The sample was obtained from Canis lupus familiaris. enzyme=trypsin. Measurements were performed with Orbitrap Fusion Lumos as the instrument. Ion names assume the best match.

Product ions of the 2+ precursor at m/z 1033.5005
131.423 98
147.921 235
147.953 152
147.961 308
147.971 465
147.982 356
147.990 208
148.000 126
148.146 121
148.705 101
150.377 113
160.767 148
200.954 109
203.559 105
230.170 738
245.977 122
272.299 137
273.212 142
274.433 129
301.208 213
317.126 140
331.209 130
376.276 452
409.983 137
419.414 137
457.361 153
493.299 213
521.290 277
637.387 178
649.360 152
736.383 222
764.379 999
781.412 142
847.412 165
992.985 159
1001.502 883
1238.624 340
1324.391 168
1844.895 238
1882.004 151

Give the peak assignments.
376.276  y1 +K[+229.1629]
637.387  y3 +NF
301.208  b1 +[+229.1629]-A
521.290  b3 +GY
764.379  b5 +QD
1238.624  y8-CH4SO
847.412  b6-CH4SO
273.212  a1
493.299  a3
736.383  a5
1001.502  precursor-CH4SO^2
230.170  intact tag

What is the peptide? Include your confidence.
[+229.1629]-AGYQDM[+15.9949]PEYENFK[+229.1629] (99%)

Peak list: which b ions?
b1, b3 and b5.

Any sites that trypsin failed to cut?
None present.

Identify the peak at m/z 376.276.
Ion: y1. m/z: 376.276. Corresponds to the last residue (K), charge 1+.